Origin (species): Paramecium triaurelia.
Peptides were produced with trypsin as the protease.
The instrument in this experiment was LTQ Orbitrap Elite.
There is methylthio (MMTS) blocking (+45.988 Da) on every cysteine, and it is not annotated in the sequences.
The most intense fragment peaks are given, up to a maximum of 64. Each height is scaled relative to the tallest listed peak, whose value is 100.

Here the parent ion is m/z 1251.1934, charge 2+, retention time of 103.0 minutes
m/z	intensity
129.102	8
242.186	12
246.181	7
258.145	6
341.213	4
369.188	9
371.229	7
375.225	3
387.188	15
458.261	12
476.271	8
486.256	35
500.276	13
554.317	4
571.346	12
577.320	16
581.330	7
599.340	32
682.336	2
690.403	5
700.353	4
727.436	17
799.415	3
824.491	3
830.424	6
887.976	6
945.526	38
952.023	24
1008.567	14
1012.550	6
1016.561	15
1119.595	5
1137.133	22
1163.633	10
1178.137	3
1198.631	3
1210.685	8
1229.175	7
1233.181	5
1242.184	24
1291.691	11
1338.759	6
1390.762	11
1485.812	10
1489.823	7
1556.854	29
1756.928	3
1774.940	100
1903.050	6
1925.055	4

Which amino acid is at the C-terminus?
K = lysine.

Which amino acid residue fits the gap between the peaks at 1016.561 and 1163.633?
The match is phenylalanine (F): gap 147.072, residue mass 147.068.

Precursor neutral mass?
Mass (neutral) 2500.372 Da, computed as (m/z − 1.00728) × 2.

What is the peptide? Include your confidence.
  VETGVLKPGMVVQFAPSAITTEVK - very strong

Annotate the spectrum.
{"1774.940": "y17", "945.526": "y9", "486.256": "b5", "599.340": "b6", "1556.854": "b15", "952.023": "y18++", "1242.184": "prec-H2O++", "1137.133": "y22++", "727.436": "b7", "577.320": "y5", "387.188": "b4", "1016.561": "y10", "1008.567": "y19++", "458.261": "y4-H2O", "242.186": "internal-LK", "571.346": "a6", "1291.691": "y12", "1390.762": "y13", "1163.633": "y11", "1485.812": "b14", "1210.685": "b12", "129.102": "y1-H2O", "476.271": "y4", "581.330": "b6-H2O", "1489.823": "y14", "246.181": "y2", "371.229": "internal-TGVL", "887.976": "y17++", "1903.050": "y18", "1012.550": "b10", "258.145": "internal-TGV", "690.403": "y6", "1119.595": "b22-H2O++", "1925.055": "b19", "824.491": "b8", "375.225": "y3", "1756.928": "y17-H2O", "1178.137": "b23++"}

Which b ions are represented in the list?
b4, b5, b6, b7, b8, b10, b12, b14, b15, b19 and b23.

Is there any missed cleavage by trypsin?
Count: 0.